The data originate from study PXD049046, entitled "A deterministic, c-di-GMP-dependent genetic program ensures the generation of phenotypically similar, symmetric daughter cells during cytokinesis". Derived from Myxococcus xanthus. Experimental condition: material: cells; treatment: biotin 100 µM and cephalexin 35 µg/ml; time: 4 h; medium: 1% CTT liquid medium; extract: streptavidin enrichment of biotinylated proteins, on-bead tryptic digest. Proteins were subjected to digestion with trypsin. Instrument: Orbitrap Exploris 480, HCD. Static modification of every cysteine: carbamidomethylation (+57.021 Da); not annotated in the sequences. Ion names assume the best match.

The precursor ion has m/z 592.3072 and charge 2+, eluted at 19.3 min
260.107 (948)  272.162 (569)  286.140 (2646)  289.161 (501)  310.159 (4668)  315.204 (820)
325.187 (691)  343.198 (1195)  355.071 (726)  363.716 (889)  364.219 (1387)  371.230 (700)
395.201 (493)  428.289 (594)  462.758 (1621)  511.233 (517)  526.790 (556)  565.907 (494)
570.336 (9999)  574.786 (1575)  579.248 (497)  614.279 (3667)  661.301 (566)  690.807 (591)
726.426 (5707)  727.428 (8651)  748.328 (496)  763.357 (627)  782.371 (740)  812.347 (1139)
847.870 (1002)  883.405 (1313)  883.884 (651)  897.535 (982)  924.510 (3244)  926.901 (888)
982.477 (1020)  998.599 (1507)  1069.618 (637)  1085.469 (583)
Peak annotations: 289.161 is y2 | 570.336 is y5 | 924.510 is y6 | 462.758 is y6++ | 526.790 is y7++ | 260.107 is b2 | 614.279 is b3 | 782.371 is b5
Proposed sequence: MQK(bio)PALNR
Certainty: fairly high
Theoretical neutral mass: 1182.6002 Da
Mass error: -0.3 ppm
Share of listed intensity explained: 32%
Organism: Myxococcus xanthus
Precursor neutral mass: 1182.600 Da